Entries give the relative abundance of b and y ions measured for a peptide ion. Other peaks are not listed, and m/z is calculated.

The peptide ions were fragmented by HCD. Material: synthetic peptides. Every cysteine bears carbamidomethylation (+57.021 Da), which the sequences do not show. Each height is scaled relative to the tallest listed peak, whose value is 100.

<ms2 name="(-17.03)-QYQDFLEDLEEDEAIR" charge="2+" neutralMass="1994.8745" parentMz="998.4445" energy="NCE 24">
<mzs>518.188 665.257 1218.548 1089.506 861.395 1331.633 778.341 732.352 175.119 907.383 974.479 403.161 603.310 359.240 288.203 1022.410 1135.494 488.283 1478.701 1264.537 1593.728 739.854 275.103</mzs>
<intensities>100 97 82 75 56 52 49 37 30 21 21 19 19 18 16 14 14 12 9 6 5 4 3</intensities>
<annotation>"b4" "b5" "y10" "y9" "y7" "y11" "b6" "y6" "y1" "b7" "y8" "b3" "y5" "y3" "y2" "b8" "b9" "y4" "y12" "b10" "y13" "y12^2" "b2"</annotation>
</ms2>

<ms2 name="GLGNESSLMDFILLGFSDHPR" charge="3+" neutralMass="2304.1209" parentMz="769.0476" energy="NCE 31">
<mzs>815.379 928.464 1041.548 409.231 272.172 171.113 611.290 758.368 917.961 874.445 1154.632 1068.015 1416.727 175.119 774.387 228.134 408.193 524.258 521.277 1004.435 1301.700 1151.504 471.220 830.929 982.483 1547.767 379.683 464.735 577.819 651.354 708.867 1039.504 205.119 306.148</mzs>
<intensities>100 55 42 26 21 19 19 18 15 13 13 11 9 8 8 7 7 7 6 6 6 5 4 4 4 4 2 2 2 2 2 2 1 1</intensities>
<annotation>"y7" "y8" "y9" "y3" "y2" "b2" "y5" "b8" "y16^2" "y15^2" "y10" "y19^2" "y12" "y1" "y13^2" "b3" "y7^2" "y4" "y9^2" "b10" "y11" "b11" "b5" "y14^2" "y17^2" "y13" "y6^2" "y8^2" "y10^2" "y11^2" "y12^2" "y18^2" "y3^2" "y5^2"</annotation>
</ms2>

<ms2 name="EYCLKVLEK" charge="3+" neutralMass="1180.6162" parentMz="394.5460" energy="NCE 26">
<mzs>445.262 488.308 365.247 389.239 147.113 308.705 616.403 276.155 526.794 729.487 244.658 195.123</mzs>
<intensities>100 43 41 37 27 24 19 18 16 4 3 2</intensities>
<annotation>"y7^2" "y4" "y6^2" "y3" "y1" "y5^2" "y5" "y2" "y8^2" "y6" "y4^2" "y3^2"</annotation>
</ms2>

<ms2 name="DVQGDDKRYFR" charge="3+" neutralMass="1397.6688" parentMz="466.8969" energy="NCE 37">
<mzs>385.227 175.119 528.765 592.794 442.741 485.251 215.103 322.187 321.180 500.254 642.328 914.433 641.352 769.447 343.161</mzs>
<intensities>100 62 30 29 26 17 7 5 3 3 3 3 2 2 1</intensities>
<annotation>"y5^2" "y1" "y8^2" "y9^2" "y6^2" "y3" "b2" "y2" "y4^2" "y7^2" "y10^2" "b8" "y4" "y5" "b3"</annotation>
</ms2>

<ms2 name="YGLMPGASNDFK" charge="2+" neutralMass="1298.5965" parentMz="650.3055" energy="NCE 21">
<mzs>835.394 334.176 465.217 966.435 483.721 418.201 221.092 738.342 294.181 610.283 1006.430 1136.541</mzs>
<intensities>100 40 20 11 8 7 5 4 3 2 2 2</intensities>
<annotation>"y8" "b3" "b4" "y9" "y9^2" "y8^2" "b2" "y7" "y2" "y5" "b10" "y11"</annotation>
</ms2>

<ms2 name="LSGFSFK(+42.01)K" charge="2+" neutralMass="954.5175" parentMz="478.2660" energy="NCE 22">
<mzs>755.409 842.441 201.123 551.319 698.387 421.724 464.287 147.113 378.208 405.213 258.145 317.218 809.419 349.697 492.245</mzs>
<intensities>100 68 53 32 12 8 7 6 5 5 4 3 2 1 1</intensities>
<annotation>"y6" "y7" "b2" "y4" "y5" "y7^2" "y3" "y1" "y6^2" "b4" "b3" "y2" "b7" "y5^2" "b5"</annotation>
</ms2>

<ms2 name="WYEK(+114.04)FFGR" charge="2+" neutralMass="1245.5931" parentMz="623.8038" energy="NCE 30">
<mzs>897.458 1060.521 526.277 379.209 768.415 232.140 350.150 530.764 175.119 479.193 721.330</mzs>
<intensities>100 47 42 28 26 19 16 13 7 7 6</intensities>
<annotation>"y6" "y7" "y4" "y3" "y5" "y2" "b2" "y7^2" "y1" "b3" "b4"</annotation>
</ms2>

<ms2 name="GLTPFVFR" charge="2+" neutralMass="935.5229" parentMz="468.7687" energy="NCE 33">
<mzs>665.377 568.324 333.192 171.113 421.256 766.425 322.187 175.119 272.160 383.716</mzs>
<intensities>100 49 41 28 28 15 9 8 8 4</intensities>
<annotation>"y5" "y4" "y5^2" "b2" "y3" "y6" "y2" "y1" "b3" "y6^2"</annotation>
</ms2>

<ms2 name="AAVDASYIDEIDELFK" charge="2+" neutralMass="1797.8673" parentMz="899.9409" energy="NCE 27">
<mzs>1121.573 1008.488 1371.668 1284.636 1557.732 357.177 143.081 1442.705 651.335 893.461 242.150 428.214 294.181 536.308 764.419 515.246 407.265 147.113 678.309 791.393 1656.800 828.904 906.420 1035.463</mzs>
<intensities>100 96 74 66 43 38 32 30 27 23 22 20 19 17 15 14 13 10 10 5 4 3 3 2</intensities>
<annotation>"y9" "y8" "y11" "y10" "y13" "b4" "b2" "y12" "y5" "y7" "b3" "b5" "y2" "y4" "y6" "b6" "y3" "y1" "b7" "b8" "y14" "y14^2" "b9" "b10"</annotation>
</ms2>

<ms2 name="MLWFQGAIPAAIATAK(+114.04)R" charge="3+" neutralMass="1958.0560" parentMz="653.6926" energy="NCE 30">
<mzs>660.379 1012.590 506.799 589.342 773.463 947.481 844.500 834.397 431.211 488.294 245.132 915.537 417.257 1186.608 175.119 387.235 691.399 563.341 706.338 330.693 764.933 1253.732 422.754 578.280 763.360 1115.571 1125.674 627.370 295.174</mzs>
<intensities>100 87 68 58 33 31 25 21 17 17 13 12 9 9 7 7 7 6 6 5 5 5 4 4 4 4 4 3 2</intensities>
<annotation>"y5" "y9" "y9^2" "y4" "y6" "b8" "y7" "b7" "b3" "y3" "b2" "y8" "y2" "b11" "y1" "y6^2" "y13^2" "y10^2" "b5" "y5^2" "y14^2" "y12" "y7^2" "b4" "b6" "b10" "y10" "y12^2" "y4^2"</annotation>
</ms2>

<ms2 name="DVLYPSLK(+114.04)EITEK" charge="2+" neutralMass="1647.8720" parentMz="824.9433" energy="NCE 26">
<mzs>1158.636 328.187 579.822 661.354 215.103 1321.700 491.250 717.896 1061.584 861.468 377.203 1434.784 276.155 490.287 588.303 619.330 974.552</mzs>
<intensities>100 54 44 30 19 13 11 9 5 4 3 2 1 1 1 1 1</intensities>
<annotation>"y9" "b3" "y9^2" "y10^2" "b2" "y10" "b4" "y11^2" "y8" "y6" "y3" "y11" "y2" "y4" "b5" "y5" "y7"</annotation>
</ms2>